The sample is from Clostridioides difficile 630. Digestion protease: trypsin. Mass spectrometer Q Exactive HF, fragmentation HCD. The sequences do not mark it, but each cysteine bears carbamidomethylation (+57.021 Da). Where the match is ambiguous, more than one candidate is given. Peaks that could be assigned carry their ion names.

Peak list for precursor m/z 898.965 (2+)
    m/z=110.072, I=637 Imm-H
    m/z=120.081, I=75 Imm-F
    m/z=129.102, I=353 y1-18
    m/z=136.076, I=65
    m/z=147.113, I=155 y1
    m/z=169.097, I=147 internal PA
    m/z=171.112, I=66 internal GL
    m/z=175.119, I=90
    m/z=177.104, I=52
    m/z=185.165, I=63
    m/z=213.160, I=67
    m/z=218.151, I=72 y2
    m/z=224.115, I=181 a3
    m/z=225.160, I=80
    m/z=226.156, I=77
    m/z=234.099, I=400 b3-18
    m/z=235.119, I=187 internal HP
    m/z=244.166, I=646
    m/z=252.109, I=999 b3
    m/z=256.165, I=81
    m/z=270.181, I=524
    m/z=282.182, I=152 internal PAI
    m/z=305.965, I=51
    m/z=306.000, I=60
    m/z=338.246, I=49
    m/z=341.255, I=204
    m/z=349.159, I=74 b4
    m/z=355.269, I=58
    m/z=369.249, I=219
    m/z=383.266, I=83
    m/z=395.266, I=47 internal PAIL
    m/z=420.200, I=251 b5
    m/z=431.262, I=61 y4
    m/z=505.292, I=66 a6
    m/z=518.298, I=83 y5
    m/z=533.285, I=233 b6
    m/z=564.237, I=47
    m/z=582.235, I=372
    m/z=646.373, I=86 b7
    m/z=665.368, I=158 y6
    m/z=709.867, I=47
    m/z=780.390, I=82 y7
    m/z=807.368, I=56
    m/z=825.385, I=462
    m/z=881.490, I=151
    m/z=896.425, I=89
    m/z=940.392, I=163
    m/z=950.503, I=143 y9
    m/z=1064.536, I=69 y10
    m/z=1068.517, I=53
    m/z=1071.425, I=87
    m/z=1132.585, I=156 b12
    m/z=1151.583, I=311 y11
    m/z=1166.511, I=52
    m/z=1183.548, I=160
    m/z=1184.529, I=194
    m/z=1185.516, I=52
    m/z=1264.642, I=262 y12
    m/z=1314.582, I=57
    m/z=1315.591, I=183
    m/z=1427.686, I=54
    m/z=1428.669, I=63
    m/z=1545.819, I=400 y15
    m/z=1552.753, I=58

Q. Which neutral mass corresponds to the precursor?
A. In daltons, 1795.915, from (m/z − 1.00728) × 2.

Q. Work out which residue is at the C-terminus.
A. Residue: lysine (K).

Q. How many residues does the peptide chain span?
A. A total of 18 residues.

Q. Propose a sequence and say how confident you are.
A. GGHPAILSNGLDFSNVAK
Assignment confidence: 0.99

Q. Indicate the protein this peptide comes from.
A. Alpha/beta hydrolase (CD630_21810, Q185W9), residues 232 to 249.

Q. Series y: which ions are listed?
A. y1, y2, y4, y5, y6, y7, y9, y10, y11, y12 and y15.

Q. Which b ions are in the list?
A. b3, b4, b5, b6, b7 and b12.